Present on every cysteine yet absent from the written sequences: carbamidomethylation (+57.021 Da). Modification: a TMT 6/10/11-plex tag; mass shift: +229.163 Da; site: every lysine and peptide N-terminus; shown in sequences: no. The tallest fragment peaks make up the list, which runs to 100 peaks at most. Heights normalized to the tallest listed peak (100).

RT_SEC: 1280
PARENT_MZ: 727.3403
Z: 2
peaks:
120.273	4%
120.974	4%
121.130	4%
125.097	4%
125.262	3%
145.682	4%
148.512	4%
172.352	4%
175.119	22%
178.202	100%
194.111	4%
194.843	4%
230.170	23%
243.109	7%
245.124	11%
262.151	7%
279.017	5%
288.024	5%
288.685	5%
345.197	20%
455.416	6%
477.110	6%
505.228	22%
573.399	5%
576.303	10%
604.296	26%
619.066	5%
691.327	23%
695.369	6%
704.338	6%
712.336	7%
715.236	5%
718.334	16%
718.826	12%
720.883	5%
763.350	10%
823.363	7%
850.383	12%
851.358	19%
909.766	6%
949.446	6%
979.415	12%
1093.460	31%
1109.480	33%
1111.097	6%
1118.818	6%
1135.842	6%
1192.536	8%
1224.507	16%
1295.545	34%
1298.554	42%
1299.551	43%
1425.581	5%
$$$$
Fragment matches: [(175.119, "y1"), (262.151, "y2"), (763.350, "y6"), (850.383, "y7"), (949.446, "y8"), (1109.480, "y9"), (345.197, "b1"), (505.228, "b2"), (604.296, "b3"), (691.327, "b4"), (851.358, "b5"), (979.415, "b6"), (1093.460, "b7"), (1192.536, "b8"), (245.124, "y2-NH3"), (576.303, "a3"), (823.363, "a5"), (718.334, "precursor-H2O^2+"), (718.826, "precursor-NH3^2+"), (243.109, "int. QN"), (230.170, "whole tag")]
Sequence: DCVSCQNVSR
Posterior probability: 0.99
Runners-up: nothing close
Mods: only the fixed ones | Elemental formula: C53[13C]4H97N18[15N]O21S2 | Theoretical neutral mass: 1452.6652 Da | Precursor error: +0.6 ppm | Explained intensity: 48% | Backbone bonds with an ion: 9 of 9 | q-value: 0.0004 | Observed mass: 1452.666 Da | Order not shown by the fragments: none

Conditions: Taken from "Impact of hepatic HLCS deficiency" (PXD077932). Source species: Mus musculus. Digestion enzyme: trypsin. Instrument: Orbitrap Fusion Lumos; fragmentation: HCD.